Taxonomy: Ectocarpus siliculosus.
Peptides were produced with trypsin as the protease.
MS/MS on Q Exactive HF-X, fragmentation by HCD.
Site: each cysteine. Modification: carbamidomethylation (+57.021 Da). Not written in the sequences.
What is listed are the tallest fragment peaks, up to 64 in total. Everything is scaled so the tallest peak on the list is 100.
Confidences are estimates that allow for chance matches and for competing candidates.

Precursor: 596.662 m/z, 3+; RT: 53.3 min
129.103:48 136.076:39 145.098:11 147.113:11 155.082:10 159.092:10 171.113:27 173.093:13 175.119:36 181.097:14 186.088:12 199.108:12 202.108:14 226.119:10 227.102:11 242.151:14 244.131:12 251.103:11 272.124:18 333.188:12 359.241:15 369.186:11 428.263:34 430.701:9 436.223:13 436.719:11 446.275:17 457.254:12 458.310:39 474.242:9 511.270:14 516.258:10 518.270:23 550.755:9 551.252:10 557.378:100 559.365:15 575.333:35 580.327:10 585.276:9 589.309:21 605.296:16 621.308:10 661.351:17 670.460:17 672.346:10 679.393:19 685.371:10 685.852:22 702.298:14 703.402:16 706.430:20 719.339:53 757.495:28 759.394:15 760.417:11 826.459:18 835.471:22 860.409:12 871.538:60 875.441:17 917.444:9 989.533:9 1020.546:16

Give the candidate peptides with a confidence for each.
KTM[Oxidation]EVNPTNSIVVALR
P(correct): 99%

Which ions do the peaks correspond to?
y5: 557.38
y8: 871.54
b6: 719.34
y4: 458.31
y1: 175.12
prec-CH4SO+++: 575.33
y7: 757.50
y6: 670.46
b5: 605.30
y3: 359.24
b10-NH3++: 551.25
b10-H2O++: 550.76
b8: 917.44

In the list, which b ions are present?
b5, b6 and b8.

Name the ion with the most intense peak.
The annotation at m/z 557.378 is y5, which stands for the last 5 residues (VVALR), charge 1+.

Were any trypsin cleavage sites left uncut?
1, on the C-terminal side of K1.